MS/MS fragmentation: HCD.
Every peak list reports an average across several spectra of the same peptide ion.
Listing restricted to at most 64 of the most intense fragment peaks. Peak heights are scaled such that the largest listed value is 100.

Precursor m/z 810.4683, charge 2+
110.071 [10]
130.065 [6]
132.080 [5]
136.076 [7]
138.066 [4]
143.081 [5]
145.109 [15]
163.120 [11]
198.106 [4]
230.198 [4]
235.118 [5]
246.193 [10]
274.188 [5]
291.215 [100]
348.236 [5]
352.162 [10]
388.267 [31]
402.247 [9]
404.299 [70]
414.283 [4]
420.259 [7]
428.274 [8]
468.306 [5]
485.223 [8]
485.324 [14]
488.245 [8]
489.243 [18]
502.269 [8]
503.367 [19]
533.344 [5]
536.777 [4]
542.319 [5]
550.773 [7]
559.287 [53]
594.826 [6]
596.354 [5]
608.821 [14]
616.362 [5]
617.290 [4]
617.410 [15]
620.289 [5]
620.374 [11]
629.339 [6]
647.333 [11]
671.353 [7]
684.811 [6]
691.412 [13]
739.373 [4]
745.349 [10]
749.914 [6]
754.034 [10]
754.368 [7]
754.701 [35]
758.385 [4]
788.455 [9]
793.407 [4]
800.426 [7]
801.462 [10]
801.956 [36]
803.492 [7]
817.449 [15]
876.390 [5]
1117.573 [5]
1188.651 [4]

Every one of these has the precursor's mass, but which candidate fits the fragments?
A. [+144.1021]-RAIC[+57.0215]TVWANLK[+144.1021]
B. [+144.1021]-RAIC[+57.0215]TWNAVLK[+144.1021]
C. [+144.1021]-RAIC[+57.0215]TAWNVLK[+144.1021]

Which one? C, [+144.1021]-RAIC[+57.0215]TAWNVLK[+144.1021]. b and y ion matches: 4 for A, 7 for B and 12 for C.

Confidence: 99%
Marked peaks:
291.215  y1
404.299  y2
559.287  b8^2
801.956  precursor-NH3^2
503.367  y3
617.410  y4
817.449  b6
145.109  whole tag
485.324  b3
608.821  b9^2
801.462  precursor-H2O^2
402.247  y5^2
502.269  b7^2
550.773  b8-NH3^2
803.492  y5
800.426  b6-NH3
274.188  y1-NH3
468.306  b3-NH3
1117.573  b8